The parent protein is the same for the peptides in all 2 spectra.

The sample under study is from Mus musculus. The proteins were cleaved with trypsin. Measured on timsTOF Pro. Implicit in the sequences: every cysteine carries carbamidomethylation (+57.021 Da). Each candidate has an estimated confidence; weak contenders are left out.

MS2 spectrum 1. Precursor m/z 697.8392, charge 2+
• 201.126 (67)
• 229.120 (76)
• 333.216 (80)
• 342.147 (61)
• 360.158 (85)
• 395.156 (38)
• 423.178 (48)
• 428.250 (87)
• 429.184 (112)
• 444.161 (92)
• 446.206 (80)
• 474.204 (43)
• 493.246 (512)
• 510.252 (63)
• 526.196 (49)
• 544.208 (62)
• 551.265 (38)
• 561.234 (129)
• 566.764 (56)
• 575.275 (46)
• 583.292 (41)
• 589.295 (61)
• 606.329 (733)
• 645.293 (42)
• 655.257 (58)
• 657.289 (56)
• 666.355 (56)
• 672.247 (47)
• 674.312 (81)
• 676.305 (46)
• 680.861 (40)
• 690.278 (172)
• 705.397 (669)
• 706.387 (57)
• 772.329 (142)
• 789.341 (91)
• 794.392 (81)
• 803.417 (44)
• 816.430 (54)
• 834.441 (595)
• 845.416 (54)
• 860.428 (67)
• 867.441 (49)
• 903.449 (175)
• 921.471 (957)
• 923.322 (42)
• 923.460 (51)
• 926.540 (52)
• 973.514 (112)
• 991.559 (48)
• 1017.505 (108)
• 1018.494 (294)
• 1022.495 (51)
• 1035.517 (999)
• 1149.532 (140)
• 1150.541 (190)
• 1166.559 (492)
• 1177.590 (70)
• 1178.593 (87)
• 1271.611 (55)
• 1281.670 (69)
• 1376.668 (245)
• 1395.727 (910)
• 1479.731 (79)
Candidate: DLMNSEVICSVK
Confidence: almost certain, 99%
Ions assigned:
mz,ion
333.216,y3
493.246,y4
606.329,y5
705.397,y6
834.441,y7
921.471,y8
1035.517,y9
1166.559,y10
229.120,b2
360.158,b3
474.204,b4
561.234,b5
690.278,b6
789.341,b7
589.295,y5-17
816.430,y7-18
1017.505,y9-18
1018.494,y9-17
1149.532,y10-17
575.275,y10-17^2
342.147,b3-18
544.208,b5-17
772.329,b7-17
201.126,a2
446.206,a4
1150.541,y10-17 isotope

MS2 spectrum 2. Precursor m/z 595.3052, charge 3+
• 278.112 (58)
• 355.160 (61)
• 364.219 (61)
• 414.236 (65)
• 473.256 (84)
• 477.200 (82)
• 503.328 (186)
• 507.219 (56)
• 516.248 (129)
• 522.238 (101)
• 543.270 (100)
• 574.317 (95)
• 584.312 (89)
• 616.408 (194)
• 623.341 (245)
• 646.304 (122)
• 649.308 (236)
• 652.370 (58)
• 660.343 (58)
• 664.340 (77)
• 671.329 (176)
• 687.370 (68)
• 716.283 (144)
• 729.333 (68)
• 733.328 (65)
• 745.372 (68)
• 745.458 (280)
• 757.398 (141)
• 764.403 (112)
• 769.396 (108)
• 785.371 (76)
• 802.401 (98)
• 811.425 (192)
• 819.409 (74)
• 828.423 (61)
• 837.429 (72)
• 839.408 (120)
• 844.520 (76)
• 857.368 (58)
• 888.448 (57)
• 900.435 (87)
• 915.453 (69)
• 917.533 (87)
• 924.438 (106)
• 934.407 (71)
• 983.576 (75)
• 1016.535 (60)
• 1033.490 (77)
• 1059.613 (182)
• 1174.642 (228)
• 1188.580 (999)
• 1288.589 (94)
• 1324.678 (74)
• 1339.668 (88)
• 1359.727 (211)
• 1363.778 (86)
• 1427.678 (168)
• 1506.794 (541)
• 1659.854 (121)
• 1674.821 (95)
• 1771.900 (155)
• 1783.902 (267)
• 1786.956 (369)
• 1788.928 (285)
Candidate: YNFNADTNVELSLRK
Confidence: almost certain, 99%
Ions assigned:
mz,ion
503.328,y4
616.408,y5
745.458,y6
844.520,y7
1059.613,y9
1174.642,y10
623.341,y11^2
1359.727,y12
1506.794,y13
278.112,b2
819.409,b14^2
745.372,y13-17^2
802.401,y14-17^2
1783.902,prec

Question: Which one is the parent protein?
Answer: Sorbin and SH3 domain-containing protein 2 (Sorbs2, Q3UTJ2).

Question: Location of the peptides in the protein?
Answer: DLMNSEVICSVK (543-554), YNFNADTNVELSLRK (1027-1041).

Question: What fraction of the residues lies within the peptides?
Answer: Coverage 2% (27/1180 residues).